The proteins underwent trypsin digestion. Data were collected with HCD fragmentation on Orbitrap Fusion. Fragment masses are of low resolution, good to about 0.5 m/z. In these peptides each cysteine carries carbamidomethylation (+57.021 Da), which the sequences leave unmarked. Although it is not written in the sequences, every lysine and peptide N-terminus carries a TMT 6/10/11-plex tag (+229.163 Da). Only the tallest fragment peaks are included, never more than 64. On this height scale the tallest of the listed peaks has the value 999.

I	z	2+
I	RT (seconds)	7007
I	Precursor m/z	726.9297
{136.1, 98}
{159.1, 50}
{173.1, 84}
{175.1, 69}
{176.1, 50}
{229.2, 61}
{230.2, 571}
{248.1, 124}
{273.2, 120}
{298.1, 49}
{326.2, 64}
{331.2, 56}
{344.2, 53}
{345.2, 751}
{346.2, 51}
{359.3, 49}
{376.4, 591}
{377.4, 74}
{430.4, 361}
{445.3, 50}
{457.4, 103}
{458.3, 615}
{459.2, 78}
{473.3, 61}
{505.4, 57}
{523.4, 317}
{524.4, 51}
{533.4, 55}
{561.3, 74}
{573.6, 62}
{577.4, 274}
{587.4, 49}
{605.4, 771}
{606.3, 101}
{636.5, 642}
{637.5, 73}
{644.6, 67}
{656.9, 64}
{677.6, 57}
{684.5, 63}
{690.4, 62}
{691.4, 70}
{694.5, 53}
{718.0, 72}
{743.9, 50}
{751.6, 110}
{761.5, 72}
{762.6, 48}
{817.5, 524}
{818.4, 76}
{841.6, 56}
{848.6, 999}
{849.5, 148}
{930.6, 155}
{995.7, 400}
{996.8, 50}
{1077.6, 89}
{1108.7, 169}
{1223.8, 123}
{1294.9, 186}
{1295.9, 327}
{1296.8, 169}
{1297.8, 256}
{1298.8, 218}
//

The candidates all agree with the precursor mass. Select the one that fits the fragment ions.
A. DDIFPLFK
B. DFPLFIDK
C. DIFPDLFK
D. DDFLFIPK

Choice C, DIFPDLFK. Matched b and y ions by option: 9 for A, 6 for B, 13 for C and 5 for D.

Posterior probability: 0.99
Interpreted peaks: 345.2 (b(1)); 359.3 (y(1)-17); 376.4 (y(1)); 377.4 (y(1) isotope); 430.4 (a(2)); 458.3 (b(2)); 459.2 (b(2) isotope); 505.4 (y(2)-18); 523.4 (y(2)); 524.4 (y(2) isotope); 577.4 (a(3)); 587.4 (b(3)-18); 605.4 (b(3)); 606.3 (b(3) isotope); 636.5 (y(3)); 637.5 (y(3) isotope); 684.5 (b(4)-18); 718.0 (p-18^2); 751.6 (y(4)); 817.5 (b(5)); 818.4 (b(5) isotope); 848.6 (y(5)); 849.5 (y(5) isotope); 930.6 (b(6)); 995.7 (y(6)); 996.8 (y(6) isotope); 1077.6 (b(7)); 1108.7 (y(7))